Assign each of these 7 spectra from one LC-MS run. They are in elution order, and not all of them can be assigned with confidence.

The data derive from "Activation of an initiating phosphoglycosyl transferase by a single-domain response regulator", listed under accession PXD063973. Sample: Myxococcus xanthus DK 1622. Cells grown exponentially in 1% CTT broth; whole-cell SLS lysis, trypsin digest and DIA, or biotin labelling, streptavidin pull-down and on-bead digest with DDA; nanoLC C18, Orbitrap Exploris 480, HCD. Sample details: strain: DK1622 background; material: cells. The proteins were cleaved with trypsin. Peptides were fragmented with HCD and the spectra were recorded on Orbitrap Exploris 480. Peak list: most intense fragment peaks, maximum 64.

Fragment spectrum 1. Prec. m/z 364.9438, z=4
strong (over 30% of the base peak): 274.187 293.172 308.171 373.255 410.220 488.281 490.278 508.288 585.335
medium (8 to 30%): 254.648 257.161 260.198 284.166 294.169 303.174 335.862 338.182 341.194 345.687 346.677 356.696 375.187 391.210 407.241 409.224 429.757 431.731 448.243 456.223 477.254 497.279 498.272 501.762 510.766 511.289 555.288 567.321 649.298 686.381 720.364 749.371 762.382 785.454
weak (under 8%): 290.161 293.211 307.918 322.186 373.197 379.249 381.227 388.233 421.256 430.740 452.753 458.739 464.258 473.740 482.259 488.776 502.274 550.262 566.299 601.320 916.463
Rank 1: no peptide assigned
Some peaks fit a peptide that may have been co-isolated: VAHVTPDVVR (3+), giving 274.187 = y2 | 308.171 = b3 | 373.255 = y3 | 407.241 = b4 | 488.281 = y4 | 508.288 = b5 | 585.335 = y5 | 686.381 = y6 | 720.364 = b7 | 785.454 = y7

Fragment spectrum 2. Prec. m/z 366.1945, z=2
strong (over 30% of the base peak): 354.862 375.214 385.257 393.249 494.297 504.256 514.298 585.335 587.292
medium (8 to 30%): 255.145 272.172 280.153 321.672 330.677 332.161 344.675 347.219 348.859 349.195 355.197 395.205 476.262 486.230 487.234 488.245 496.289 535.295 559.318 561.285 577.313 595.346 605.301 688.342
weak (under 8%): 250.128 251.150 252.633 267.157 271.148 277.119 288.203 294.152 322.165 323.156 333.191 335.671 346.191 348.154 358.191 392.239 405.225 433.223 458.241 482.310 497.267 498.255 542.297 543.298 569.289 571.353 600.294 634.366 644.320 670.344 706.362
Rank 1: no peptide assigned
Some peaks fit a peptide that may have been co-isolated: ARFETTFVK (3+), giving 375.214 = b3 | 393.249 = y3 | 494.297 = y4 | 504.256 = b4 | 595.346 = y5 | 605.301 = b5

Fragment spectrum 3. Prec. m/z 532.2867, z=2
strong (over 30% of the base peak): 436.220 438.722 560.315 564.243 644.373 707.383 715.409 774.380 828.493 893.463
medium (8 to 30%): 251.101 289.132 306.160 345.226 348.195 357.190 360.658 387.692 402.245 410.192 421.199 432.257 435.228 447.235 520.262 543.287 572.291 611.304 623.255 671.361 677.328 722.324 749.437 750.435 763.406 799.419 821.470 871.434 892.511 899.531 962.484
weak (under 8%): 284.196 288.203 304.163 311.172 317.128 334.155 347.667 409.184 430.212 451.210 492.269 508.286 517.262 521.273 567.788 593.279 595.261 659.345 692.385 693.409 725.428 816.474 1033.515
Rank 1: AVWFQSGIR (confidence 95%)
Molecular formula: C50H74N14O12; Precursor mass error: -2.1 ppm; Intensity explained: 34%; Protein's organism: Myxococcus xanthus
Assigned peaks: 288.203 = y2 | 345.226 = y3 | 357.190 = b3 | 432.257 = y4 | 438.722 = y7-NH3²⁺ | 447.235 = y7²⁺ | 543.287 = y5-NH3 | 560.315 = y5 | 707.383 = y6 | 893.463 = y7
Further peaks fit a co-eluting peptide: DLFSTAYQVHPYR (3+), giving 572.291 = y4 | 671.361 = y5 | 799.419 = y6 | 962.484 = y7 | 1033.515 = y8

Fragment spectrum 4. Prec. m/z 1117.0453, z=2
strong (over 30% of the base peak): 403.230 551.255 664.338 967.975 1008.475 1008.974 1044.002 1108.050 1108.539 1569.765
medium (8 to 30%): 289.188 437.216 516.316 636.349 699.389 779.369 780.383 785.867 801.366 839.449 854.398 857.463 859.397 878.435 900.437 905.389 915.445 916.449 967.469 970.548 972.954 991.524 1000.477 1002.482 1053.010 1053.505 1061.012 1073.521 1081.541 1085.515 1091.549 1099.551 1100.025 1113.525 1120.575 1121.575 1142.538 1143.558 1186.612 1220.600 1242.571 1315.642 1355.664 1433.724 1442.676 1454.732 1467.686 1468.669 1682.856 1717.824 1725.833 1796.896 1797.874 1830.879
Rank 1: unknown

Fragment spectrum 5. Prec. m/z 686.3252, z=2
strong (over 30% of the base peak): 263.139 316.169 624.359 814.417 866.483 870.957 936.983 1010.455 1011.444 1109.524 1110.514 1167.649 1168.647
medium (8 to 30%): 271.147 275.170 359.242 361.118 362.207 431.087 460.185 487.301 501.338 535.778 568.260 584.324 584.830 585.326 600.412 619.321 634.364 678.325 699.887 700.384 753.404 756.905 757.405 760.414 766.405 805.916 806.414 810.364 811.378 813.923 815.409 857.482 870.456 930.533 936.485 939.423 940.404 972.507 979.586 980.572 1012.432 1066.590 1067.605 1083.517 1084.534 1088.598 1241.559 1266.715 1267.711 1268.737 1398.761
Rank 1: no confident match

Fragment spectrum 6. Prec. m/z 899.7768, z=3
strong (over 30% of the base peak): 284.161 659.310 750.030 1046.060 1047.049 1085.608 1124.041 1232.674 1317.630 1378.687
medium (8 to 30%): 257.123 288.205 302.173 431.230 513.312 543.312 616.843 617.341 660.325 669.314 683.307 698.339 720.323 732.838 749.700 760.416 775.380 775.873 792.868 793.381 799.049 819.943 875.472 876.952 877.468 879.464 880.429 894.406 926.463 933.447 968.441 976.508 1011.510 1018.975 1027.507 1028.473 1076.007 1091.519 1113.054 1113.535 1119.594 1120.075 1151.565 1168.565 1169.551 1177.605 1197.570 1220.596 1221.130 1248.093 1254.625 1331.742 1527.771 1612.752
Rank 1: no confident match

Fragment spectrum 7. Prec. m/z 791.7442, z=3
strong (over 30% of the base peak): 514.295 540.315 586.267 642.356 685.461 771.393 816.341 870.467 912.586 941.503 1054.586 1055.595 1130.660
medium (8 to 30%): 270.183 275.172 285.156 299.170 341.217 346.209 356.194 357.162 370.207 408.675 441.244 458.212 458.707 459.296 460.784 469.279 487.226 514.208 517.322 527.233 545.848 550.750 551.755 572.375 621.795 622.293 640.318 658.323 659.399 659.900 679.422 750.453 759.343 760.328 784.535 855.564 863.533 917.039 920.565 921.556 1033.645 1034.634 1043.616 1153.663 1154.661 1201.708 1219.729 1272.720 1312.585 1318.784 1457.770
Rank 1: no peptide assigned
Some peaks fit a peptide that may have been co-isolated: VAVAQAPLLGLGQVLAVEQPELR (3+), giving 270.183 = b3 | 341.217 = b4 | 469.279 = b5 | 514.295 = y4 | 540.315 = b6 | 642.356 = y5 | 750.453 = b8 | 863.533 = b9 | 870.467 = y7 | 941.503 = y8 | 1033.645 = b11 | 1054.586 = y9 | 1153.663 = y10